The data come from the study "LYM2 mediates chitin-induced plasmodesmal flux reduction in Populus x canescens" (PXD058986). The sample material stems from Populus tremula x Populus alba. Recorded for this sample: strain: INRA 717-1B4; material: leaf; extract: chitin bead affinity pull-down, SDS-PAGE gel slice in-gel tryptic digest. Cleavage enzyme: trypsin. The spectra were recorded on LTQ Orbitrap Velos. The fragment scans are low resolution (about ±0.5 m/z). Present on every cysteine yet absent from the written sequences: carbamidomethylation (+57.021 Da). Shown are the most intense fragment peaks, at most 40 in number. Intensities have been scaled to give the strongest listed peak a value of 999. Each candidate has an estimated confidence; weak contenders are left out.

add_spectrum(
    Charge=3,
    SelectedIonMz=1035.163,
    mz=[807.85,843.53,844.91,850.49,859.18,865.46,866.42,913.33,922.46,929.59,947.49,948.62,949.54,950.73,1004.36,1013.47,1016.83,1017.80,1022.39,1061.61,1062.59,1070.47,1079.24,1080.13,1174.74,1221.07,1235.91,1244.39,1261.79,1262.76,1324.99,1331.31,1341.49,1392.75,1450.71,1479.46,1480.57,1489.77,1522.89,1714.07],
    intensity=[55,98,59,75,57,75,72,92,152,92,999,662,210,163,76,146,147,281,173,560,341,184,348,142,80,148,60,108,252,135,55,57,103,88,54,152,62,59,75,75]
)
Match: SSHLPLTEYDQDLDVESLNPGEQIFEK
Est. probability: 0.90
Modifications: none
Elemental formula: C136H207N33O50
Monoisotopic mass: 3102.4670 Da
Share of listed intensity explained: 68%
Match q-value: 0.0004
Order not fixed by the main ion series: S1-E8, Y9-D14, G21-I24, F25-E26
Matched peaks: 947.49 y8; 948.62 y8 13C; 1061.61 y9; 1079.24 b19²⁺; 1062.59 y9 13C; 1261.79 y11; 1070.47 b19-H2O²⁺ or b19-NH3²⁺; 1022.39 b18²⁺; 1479.46 b26²⁺; 1013.47 b18-H2O²⁺ or b18-NH3²⁺; 1262.76 y11 13C; 1341.49 b24²⁺; 929.59 y8-H2O; 1174.74 y10; 865.46 b8; 850.49 y7; 1714.07 b15; 1489.77 y13; 1331.31 y23-H2O²⁺; 807.85 b14²⁺